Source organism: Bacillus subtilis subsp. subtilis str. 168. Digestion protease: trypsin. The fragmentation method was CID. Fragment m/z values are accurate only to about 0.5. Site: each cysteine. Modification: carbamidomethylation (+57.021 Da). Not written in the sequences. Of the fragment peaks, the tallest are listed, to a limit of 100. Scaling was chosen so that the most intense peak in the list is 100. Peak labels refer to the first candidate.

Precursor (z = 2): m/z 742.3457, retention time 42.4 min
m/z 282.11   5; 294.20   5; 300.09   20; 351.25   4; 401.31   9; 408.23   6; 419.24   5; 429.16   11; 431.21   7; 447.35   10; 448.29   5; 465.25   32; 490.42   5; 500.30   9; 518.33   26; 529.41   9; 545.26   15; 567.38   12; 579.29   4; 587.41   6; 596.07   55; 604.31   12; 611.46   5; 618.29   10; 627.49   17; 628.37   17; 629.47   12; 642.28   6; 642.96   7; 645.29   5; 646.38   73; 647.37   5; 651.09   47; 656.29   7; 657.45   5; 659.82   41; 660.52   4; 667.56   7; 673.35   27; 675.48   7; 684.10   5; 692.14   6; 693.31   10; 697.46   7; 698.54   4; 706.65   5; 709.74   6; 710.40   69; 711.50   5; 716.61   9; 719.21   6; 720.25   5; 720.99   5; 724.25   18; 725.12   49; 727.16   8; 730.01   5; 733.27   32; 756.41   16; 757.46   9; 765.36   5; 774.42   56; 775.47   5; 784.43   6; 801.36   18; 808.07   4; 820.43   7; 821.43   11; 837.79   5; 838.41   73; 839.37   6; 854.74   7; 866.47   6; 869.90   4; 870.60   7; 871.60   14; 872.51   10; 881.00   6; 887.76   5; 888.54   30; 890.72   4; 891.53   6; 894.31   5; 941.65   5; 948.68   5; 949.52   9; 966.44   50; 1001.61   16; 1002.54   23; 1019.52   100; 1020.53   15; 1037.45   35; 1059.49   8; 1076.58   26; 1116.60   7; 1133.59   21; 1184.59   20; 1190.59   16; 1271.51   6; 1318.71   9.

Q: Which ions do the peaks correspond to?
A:
  294.20 y2
  351.25 y3
  408.23 y4
  465.25 y5
  710.40 y7
  838.41 y8
  966.44 y9
  1037.45 y10
  1184.59 y11
  1271.51 y12
  300.09 b3
  447.35 b4
  518.33 b5
  646.38 b6
  774.42 b7
  888.54 b8
  1019.52 b9
  1076.58 b10
  1133.59 b11
  1190.59 b12
  1318.71 b13
  579.29 y6-NH3
  693.31 y7-NH3
  821.43 y8-NH3
  282.11 b3-H2O
  500.30 b5-H2O
  628.37 b6-H2O
  756.41 b7-H2O
  1002.54 b9-NH3
  1059.49 b10-NH3
  1116.60 b11-NH3
  419.24 a4
  490.42 a5
  618.29 a6
  733.27 p-H2O²⁺
  647.37 b6 13C
  711.50 y7 13C
  775.47 b7 13C
  839.37 y8 13C
  1020.53 b9 13C

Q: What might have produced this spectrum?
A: LVSFAQQNMGGGQF
Confidence: confident, 99%

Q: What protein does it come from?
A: Small, acid-soluble spore protein A (sspA, P04831), residues 56 to 69.

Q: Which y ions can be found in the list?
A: y2, y3, y4, y5, y7, y8, y9, y10, y11 and y12.

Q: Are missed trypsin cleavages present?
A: The peptide contains none.